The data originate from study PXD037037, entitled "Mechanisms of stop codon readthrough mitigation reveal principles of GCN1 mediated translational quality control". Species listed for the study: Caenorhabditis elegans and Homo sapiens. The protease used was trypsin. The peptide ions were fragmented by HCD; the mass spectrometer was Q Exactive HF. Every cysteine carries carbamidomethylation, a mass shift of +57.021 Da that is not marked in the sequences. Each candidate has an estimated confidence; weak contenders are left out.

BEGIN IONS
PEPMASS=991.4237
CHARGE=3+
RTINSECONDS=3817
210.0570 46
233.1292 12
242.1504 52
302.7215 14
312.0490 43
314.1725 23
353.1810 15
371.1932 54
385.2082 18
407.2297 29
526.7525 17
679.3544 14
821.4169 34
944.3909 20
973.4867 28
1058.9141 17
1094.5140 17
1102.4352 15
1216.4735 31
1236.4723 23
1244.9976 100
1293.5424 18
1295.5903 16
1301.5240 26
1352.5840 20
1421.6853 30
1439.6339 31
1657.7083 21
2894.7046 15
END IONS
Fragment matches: 242.1504: b(3), 314.1725: AEL internal, 353.1810: b(4)-H2O, 371.1932: b(4), 407.2297: y(3), 821.4169: y(6), 944.3909: y(17)^2, 1058.9141: y(19)^2, 1094.5140: y(9), 1102.4352: y(20)^2, 1216.4735: y(23)^2, 1236.4723: y(24)-NH3^2, 1244.9976: y(24)^2, 1295.5903: y(11), 1301.5240: y(25)^2, 1352.5840: y(12), 1439.6339: y(13), 1657.7083: y(15)
Assignment: AVAELGGGNSNDDDSMSGSNSADEREPYK
How sure: 99%
Mass error: +4.0 ppm | Bonds covered: 14 of 28 | Source protein: Ubiquitin carboxyl-terminal hydrolase (usp-4, V6CJY2) | Residues: 681-709